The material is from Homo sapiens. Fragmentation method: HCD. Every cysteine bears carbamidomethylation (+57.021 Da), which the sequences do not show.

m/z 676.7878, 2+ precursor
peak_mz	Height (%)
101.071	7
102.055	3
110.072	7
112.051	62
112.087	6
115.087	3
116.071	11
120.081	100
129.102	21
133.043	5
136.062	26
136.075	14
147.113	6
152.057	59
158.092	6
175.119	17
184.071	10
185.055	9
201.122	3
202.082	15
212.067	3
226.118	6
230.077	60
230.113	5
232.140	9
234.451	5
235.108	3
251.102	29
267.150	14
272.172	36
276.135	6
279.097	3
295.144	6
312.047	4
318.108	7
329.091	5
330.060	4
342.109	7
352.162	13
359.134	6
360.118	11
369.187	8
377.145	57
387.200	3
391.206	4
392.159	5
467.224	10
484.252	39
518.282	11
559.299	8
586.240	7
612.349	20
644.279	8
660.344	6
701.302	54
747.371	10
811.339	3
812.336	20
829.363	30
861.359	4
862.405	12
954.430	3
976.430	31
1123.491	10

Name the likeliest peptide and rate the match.
#1 NDFFQGCPDRP (high, 99%)

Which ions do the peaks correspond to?
  101.071 imm(Q)
  112.087 imm(R-NH3)
  116.071 y1
  120.081 imm(F)
  133.043 imm(C(cam))
  202.082 a2
  212.067 b2-H2O
  230.077 b2
  267.150 internal FF-CO
  272.172 y2
  276.135 internal FQ
  295.144 internal FF
  359.134 b3-H2O
  360.118 b3-NH3
  369.187 y3-H2O
  377.145 b3
  387.200 y3
  467.224 y4-NH3
  484.252 y4
  644.279 y5
  701.302 y6
  812.336 y7-NH3
  829.363 y7
  976.430 y8
  1123.491 y9

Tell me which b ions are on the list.
b2 and b3.